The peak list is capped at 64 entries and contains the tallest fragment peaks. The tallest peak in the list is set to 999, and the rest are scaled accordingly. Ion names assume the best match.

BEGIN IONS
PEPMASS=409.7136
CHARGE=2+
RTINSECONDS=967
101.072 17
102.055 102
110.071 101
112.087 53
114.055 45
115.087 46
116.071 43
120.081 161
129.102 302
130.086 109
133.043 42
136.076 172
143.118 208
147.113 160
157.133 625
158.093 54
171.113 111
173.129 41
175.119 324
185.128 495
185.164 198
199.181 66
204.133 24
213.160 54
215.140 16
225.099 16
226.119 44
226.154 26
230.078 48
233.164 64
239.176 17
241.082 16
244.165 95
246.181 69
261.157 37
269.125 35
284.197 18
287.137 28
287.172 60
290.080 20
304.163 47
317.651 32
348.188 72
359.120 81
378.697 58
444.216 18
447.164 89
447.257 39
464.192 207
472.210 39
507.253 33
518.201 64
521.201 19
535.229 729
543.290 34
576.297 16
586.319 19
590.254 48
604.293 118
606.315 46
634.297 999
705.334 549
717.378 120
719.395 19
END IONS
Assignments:
634.297  y5
535.229  y4
157.133  a2
705.334  y6
185.128  b2
175.119  y1
143.118  AV-CO internal
464.192  y3
171.113  AV internal
102.055  imm(E)
447.164  y3-NH3
518.201  y4-NH3
158.093  y1-NH3
112.087  imm(R-NH3)
304.163  y2
133.043  imm(C(cam))
317.651  y5²⁺
287.137  y2-NH3
290.080  C[+57.0215]E internal
284.197  b3
Top hit: LAVAC[+57.0215]ER
Estimated probability: 0.99
PTMs: carbamidomethylation on C5
Elemental formula: C33H59N11O11S
Monoisotopic mass: 817.4116 Da
Error: +1.2 ppm
Explained intensity: 63%
Measured neutral mass: 817.413 Da
Order not shown by the fragments: none

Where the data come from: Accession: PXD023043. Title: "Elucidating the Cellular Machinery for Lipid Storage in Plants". The material is from Nicotiana benthamiana. Sample details: material: leaf GFP affinity capture eluate; extract: GFP-Trap pull-down, in-gel trypsin digest. The protease used was trypsin. Run on Q Exactive.